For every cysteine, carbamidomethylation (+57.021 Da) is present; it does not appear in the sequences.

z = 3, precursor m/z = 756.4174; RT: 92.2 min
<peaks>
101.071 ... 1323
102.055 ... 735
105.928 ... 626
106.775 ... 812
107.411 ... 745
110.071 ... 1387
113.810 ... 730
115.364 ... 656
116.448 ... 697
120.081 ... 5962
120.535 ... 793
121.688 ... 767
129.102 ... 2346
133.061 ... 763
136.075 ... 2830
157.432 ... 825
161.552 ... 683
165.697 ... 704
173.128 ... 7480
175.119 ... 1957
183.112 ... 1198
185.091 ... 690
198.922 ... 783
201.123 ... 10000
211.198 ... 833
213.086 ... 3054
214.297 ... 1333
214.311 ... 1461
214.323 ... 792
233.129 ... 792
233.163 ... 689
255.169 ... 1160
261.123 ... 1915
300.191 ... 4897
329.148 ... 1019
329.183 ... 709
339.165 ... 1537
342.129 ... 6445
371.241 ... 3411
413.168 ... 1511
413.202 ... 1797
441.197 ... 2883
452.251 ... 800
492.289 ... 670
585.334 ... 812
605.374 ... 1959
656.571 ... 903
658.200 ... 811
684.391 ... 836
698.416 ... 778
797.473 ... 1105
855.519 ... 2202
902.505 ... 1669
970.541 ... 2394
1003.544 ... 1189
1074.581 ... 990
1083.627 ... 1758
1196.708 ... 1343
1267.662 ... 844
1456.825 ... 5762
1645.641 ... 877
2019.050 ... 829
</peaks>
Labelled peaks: 175.119 -> y1, 492.289 -> y4, 605.374 -> y5, 855.519 -> y7, 970.541 -> y8, 1083.627 -> y9, 1196.708 -> y10, 1456.825 -> y12, 201.123 -> b2, 300.191 -> b3, 183.112 -> b2-H2O, 173.128 -> a2, 185.091 -> int PD-CO, 213.086 -> int PD, 233.129 -> int PY-CO, 261.123 -> int PY, 342.129 -> int PDE, 413.168 -> int APDE, 441.197 -> int PDEV, 102.055 -> E immonium, 110.071 -> H immonium, 120.081 -> F immonium, 136.075 -> Y immonium
Best match: SLVAPDEVPYLLDLHLFLGR, 99%
Modifications: none; Molecular formula: C107H167N25O29; Precursor mass error: -2.5 ppm; Share of listed intensity explained: 63%; Backbone bonds with an ion: 10 of 19; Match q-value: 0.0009; Protein: ATP-dependent RNA helicase DDX54 (Ddx54, Q8K4L0); Protein positions: 439-458; Organism: Mus musculus; Residues the ladder does not order: S1-L2, A4-V8, P9-Y10, L14-H15, F17-G19

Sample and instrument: Sample source (organism): Mus musculus. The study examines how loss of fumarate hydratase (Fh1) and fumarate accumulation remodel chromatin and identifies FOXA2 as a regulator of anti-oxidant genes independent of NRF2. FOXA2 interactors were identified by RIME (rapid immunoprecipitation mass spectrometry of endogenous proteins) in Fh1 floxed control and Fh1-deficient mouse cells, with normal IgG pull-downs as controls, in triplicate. Cleavage enzyme: trypsin. Fragmentation was carried out by HCD, with Q Exactive HF as the instrument.